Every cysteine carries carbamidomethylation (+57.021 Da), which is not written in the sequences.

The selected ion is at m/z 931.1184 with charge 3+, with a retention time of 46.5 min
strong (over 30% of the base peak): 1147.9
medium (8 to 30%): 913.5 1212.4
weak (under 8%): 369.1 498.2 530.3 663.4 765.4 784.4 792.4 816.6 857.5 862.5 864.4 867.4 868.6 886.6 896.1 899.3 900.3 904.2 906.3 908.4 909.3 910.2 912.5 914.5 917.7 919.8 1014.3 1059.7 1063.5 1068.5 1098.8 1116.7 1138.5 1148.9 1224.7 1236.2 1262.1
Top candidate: (+27.99)-LQVEPAVDTSGVQCYGPGIEGQGVFR
Confidence: high
Elemental formula: C121H187N33O41S | Theoretical neutral mass: 2790.3283 Da | Matched intensity: 59% | Bonds covered: 10 of 25 | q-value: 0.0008 | Organism: Homo sapiens | Measured neutral mass: 2790.333 Da | Order not shown by the fragments: L1-V3, P5-A6, D8-S10, G11-V12, Q13-Y15, P17-I19, G21-R26
Peak identities: 1147.9 = y22++ | 1212.4 = y23++ | 498.2 = b4 | 792.4 = y7 | 1116.7 = y11 | 1224.7 = b12 | 663.4 = y6 | 1059.7 = y10 | 784.4 = y14++ | 1068.5 = b10 | 765.4 = b7 | 530.3 = y10++ | 1063.5 = y20++

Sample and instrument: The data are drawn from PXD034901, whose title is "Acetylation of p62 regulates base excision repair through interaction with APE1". organism=Homo sapiens. Cells expressing Flag-p62-K264Q lysed in NP40 buffer; Flag-M2 bead affinity purification; interacting proteins identified by LC-MS/MS on an LTQ Orbitrap Elite. Recorded for this sample: material: cells; genotype: Flag-p62 K264Q (acetylation-mimic) expression; treatment: pull-down bait Flag-p62-K264Q; extract: Flag-M2 affinity purification. The proteins were cleaved with trypsin. Precursors were fragmented using CID; instrument: LTQ Orbitrap Elite. MS2 resolution: low (0.5 m/z tolerance).